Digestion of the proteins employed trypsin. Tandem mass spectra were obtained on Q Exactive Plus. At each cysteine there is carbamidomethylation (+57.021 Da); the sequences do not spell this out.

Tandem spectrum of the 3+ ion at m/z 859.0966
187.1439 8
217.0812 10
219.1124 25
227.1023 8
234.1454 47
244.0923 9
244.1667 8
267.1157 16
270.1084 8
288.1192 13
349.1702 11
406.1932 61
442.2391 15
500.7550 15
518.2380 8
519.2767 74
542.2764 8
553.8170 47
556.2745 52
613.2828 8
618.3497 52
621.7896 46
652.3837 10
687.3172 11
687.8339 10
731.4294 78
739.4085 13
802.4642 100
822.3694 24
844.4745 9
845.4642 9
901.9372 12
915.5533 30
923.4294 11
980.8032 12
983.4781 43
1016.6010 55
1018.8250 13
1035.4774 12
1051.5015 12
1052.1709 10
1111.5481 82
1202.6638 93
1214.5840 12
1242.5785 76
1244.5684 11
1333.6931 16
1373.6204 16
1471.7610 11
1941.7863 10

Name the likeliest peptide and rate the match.
VADRPLSEDQMMGETLALVIGDSK (99%)

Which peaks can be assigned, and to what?
  217.0812 int SE
  234.1454 y2
  244.0923 int DQ
  270.1084 int GET-H2O
  288.1192 int GET
  349.1702 y3
  406.1932 y4
  442.2391 b4
  519.2767 y5
  556.2745 b10^2
  613.2828 b11-NH3^2
  618.3497 y6
  621.7896 b11^2
  652.3837 b6
  687.3172 b12^2
  731.4294 y7
  739.4085 b7
  802.4642 y8
  822.3694 b15-NH3^2
  915.5533 y9
  983.4781 b9
  1016.6010 y10
  1111.5481 b10
  1202.6638 y12
  1214.5840 a11
  1242.5785 b11
  1333.6931 y13
  1373.6204 b12

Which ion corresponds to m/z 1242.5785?
It is b11 at m/z 1242.5785: the first 11 residues (VADRPLSEDQM), charge 1+.

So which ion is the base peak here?
For m/z 802.4642, the assignment is y8: the last 8 residues (ALVIGDSK), charge 1+.

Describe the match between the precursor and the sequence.
From the calculated m/z, 859.0963, an error of +0.4 ppm follows.